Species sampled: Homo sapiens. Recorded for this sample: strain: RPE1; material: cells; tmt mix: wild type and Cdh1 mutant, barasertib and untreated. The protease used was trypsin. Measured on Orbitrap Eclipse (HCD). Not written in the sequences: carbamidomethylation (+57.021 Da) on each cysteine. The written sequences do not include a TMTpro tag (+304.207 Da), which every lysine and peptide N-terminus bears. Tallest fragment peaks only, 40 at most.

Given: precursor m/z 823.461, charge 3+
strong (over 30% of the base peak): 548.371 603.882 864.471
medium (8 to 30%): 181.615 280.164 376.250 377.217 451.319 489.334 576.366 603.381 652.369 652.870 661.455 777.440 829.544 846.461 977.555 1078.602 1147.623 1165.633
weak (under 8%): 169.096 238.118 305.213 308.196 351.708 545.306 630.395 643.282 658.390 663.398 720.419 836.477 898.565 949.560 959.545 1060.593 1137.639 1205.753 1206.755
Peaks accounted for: 169.096 internal PA, 305.213 intact tag, 308.196 internal PPL, 376.250 b1, 451.319 y1, 489.334 b2, 548.371 y2, 576.366 b3, 603.381 y9-H3PO4^2, 603.882 y9-H3PO4^2 iso1, 643.282 internal PPLS[+79.9663]PA, 652.369 y9^2, 652.870 y9^2 iso1, 661.455 y3, 663.398 b4, 720.419 b5, 777.440 b6, 829.544 y5, 836.477 a7, 846.461 y13^2, 864.471 b7, 898.565 y6-H3PO4, 949.560 a8, 959.545 b8-H2O, 977.555 b8, 1060.593 b9-H2O, 1078.602 b9, 1137.639 a10, 1147.623 b10-H2O, 1165.633 b10, 1205.753 y9-H3PO4, 1206.755 y9-H3PO4 iso1
Best candidate: ALSSGGSITSPPLS[+79.9663]PALPK
P(correct): 99%
Next best: none
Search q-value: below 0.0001 | Protein match: GRB10-interacting GYF protein 2 (GIGYF2, Q6Y7W6) | Measured neutral mass: 2467.361 Da | Stretches of unproven order: P11-S14, P15-A16